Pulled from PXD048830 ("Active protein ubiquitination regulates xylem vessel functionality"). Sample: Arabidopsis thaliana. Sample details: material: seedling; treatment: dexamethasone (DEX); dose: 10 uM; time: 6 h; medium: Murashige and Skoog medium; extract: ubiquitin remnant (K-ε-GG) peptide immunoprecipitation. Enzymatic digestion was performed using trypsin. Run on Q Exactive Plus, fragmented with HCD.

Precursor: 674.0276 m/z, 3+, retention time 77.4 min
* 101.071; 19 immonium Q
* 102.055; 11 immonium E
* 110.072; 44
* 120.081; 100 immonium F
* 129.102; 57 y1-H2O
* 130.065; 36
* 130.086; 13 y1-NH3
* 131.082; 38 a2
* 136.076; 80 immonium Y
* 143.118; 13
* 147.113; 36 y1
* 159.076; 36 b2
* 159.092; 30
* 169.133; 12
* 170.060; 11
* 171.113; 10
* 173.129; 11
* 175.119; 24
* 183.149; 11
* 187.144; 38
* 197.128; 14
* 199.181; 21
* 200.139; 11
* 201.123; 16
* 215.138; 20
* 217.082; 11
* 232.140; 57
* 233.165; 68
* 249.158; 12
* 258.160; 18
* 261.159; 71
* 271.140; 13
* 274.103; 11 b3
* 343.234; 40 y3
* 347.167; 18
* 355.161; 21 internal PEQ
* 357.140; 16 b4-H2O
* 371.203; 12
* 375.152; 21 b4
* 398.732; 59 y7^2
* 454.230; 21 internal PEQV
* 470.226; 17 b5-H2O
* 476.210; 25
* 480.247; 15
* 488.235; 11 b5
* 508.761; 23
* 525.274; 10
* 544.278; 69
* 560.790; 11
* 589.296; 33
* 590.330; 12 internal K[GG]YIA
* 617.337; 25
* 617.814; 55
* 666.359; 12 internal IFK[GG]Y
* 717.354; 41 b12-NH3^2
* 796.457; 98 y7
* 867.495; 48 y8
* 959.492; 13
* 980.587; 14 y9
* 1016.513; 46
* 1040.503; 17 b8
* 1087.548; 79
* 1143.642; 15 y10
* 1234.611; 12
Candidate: SADTIFK[GG]YIAPEQVPVK (99%)
Chemical formula: C93H146N22O28
Precursor error: -3.3 ppm
Matched intensity: 46%
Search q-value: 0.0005
Precursor neutral mass: 2019.061 Da
Stretches of unproven order: S1-A2, F6-K7, P11-V14, P15-V16